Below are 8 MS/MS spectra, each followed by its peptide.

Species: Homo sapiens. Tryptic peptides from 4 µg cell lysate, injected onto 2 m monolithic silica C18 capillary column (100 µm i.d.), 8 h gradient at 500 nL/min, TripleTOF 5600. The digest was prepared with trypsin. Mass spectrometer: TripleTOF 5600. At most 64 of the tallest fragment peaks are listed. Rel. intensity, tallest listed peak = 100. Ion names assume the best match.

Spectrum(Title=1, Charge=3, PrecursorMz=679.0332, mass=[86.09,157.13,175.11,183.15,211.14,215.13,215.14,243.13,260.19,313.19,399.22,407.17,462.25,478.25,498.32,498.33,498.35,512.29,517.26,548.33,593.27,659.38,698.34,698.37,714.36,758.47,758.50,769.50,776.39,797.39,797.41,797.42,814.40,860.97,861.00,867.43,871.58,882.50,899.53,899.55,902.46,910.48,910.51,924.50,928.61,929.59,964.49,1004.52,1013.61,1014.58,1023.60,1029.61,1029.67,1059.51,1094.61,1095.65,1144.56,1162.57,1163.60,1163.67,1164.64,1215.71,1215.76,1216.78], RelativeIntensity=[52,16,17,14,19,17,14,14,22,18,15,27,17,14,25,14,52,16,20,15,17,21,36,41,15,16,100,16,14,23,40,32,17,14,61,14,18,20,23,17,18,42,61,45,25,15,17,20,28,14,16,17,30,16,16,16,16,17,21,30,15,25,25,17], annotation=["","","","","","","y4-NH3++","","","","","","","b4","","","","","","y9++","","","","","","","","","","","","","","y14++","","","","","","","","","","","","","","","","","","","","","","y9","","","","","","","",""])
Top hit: ASRYDVTFLRENHSVIK - 90%
Formula: C90H143N27O27 | Backbone bonds with an ion: 3 of 16

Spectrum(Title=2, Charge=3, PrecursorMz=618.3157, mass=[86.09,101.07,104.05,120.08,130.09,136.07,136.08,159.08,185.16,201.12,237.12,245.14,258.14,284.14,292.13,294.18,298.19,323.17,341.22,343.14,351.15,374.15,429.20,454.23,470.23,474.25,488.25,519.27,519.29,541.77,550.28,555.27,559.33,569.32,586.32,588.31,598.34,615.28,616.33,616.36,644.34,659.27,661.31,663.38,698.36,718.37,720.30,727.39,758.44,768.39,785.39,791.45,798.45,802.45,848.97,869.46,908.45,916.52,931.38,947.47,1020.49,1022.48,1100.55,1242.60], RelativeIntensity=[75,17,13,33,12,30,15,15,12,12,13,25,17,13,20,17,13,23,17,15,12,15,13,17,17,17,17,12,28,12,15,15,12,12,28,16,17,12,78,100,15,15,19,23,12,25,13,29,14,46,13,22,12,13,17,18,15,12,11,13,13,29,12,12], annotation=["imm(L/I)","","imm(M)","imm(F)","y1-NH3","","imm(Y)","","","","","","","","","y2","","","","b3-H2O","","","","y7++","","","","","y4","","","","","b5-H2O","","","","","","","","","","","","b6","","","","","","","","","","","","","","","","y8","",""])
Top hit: C(+57.02)TVLLMLDYQPPQFK - 90%
Formula: C85H133N19O23S2 | Backbone bonds with an ion: 5 of 14

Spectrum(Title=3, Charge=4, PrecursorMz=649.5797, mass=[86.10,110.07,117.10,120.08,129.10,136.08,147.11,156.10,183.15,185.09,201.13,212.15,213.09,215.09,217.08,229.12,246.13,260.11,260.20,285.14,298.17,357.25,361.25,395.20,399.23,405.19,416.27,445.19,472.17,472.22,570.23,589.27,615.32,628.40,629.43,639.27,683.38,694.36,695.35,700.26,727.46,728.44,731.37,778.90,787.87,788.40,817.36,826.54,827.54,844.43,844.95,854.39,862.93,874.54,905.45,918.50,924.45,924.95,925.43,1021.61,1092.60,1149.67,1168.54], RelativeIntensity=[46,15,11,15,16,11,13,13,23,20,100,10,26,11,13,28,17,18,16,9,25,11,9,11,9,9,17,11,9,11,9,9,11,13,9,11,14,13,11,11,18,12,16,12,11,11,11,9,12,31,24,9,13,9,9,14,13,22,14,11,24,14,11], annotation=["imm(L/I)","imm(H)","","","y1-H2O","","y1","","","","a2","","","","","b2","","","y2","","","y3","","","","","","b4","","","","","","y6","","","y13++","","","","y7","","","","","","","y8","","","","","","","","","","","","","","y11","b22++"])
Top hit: DITDPLSLNTC(+57.02)TDEGHVVLASPLK - 90%
Formula: C111H183N29O40S | Backbone bonds with an ion: 10 of 23

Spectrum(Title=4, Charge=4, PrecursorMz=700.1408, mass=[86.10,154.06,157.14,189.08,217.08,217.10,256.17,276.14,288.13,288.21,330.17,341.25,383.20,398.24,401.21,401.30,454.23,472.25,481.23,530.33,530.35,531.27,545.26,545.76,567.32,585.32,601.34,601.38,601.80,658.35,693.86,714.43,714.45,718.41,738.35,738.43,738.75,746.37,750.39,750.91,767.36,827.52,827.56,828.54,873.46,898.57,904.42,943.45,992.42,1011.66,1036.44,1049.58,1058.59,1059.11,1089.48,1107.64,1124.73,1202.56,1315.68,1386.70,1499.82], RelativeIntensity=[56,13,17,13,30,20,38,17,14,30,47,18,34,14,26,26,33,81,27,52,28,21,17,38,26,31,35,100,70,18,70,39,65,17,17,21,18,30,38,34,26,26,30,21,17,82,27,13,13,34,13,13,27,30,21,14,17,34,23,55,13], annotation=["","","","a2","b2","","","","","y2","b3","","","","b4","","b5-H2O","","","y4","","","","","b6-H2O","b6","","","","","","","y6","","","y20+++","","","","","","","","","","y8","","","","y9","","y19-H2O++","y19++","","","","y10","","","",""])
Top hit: SELAALPPSVQEEHGQLLALLAELLR - 90%
Formula: C125H209N33O39 | Backbone bonds with an ion: 11 of 25

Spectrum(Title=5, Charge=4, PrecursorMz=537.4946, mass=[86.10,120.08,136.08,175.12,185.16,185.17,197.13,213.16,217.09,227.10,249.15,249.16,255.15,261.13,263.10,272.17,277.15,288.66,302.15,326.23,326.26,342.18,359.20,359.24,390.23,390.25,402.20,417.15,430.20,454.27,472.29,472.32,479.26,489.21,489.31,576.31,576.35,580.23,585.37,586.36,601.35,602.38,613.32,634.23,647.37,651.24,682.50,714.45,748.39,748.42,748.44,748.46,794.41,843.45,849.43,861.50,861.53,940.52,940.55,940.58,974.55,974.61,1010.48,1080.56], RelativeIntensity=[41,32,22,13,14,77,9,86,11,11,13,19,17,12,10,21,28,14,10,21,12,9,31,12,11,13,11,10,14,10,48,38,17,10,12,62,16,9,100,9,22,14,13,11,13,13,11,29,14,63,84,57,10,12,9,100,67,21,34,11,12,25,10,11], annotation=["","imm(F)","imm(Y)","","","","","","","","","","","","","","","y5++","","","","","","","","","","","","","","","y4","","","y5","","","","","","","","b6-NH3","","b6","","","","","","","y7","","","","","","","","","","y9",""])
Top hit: YAAC(+57.02)NAVGQMATDFAPGFQK - 90%
Formula: C94H139N25O29S2 | Backbone bonds with an ion: 5 of 19

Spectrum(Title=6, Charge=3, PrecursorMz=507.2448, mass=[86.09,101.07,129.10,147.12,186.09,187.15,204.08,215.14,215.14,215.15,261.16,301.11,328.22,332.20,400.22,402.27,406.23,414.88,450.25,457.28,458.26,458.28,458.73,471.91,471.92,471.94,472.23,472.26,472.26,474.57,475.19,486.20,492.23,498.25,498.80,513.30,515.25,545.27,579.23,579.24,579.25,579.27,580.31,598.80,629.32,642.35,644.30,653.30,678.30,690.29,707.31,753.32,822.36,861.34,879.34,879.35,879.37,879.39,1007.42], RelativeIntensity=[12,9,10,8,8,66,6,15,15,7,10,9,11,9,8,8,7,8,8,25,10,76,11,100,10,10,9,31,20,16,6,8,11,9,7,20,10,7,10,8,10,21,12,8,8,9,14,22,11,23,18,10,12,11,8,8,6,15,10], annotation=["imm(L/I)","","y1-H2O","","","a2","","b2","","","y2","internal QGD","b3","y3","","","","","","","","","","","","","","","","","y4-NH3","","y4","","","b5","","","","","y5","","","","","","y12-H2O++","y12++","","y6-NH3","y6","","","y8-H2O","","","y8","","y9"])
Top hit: TIIGQQGDQSC(+57.02)ANK - 99%
Formula: C60H102N20O24S | Backbone bonds with an ion: 9 of 13

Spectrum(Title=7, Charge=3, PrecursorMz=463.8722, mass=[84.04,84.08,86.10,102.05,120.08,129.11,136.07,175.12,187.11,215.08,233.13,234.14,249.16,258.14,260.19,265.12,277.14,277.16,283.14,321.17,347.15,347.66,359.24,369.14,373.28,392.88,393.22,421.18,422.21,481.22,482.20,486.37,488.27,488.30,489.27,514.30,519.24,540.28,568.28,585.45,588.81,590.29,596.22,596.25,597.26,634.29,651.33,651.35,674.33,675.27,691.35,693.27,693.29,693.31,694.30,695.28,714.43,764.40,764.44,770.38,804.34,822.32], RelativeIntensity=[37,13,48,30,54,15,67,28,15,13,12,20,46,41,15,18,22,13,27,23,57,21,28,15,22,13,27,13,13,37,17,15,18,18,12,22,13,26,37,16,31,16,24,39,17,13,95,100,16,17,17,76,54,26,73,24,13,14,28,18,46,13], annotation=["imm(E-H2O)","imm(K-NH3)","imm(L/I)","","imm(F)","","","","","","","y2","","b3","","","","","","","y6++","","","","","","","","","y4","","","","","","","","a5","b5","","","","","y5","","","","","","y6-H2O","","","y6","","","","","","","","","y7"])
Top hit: SGIYFEPDC(+57.02)SSK - 99%
Formula: C60H88N14O22S | Backbone bonds with an ion: 6 of 11

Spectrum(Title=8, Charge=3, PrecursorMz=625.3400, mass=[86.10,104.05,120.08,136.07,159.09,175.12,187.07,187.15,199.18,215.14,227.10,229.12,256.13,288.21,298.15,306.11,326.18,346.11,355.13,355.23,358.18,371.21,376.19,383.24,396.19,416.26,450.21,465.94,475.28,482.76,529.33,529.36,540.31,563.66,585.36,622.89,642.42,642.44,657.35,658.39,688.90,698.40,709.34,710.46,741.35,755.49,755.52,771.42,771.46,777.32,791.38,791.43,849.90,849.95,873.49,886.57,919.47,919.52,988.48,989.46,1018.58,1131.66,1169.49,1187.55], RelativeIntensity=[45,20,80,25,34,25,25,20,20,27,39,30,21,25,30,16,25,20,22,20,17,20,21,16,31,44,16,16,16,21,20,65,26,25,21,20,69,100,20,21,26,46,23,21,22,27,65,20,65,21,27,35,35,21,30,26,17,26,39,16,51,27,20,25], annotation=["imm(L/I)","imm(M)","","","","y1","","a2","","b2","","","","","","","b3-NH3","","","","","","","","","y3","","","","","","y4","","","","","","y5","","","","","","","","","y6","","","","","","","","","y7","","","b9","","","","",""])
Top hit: TLQELSSNDMLLLQLR - 90%
Formula: C80H140N22O27S | Backbone bonds with an ion: 7 of 15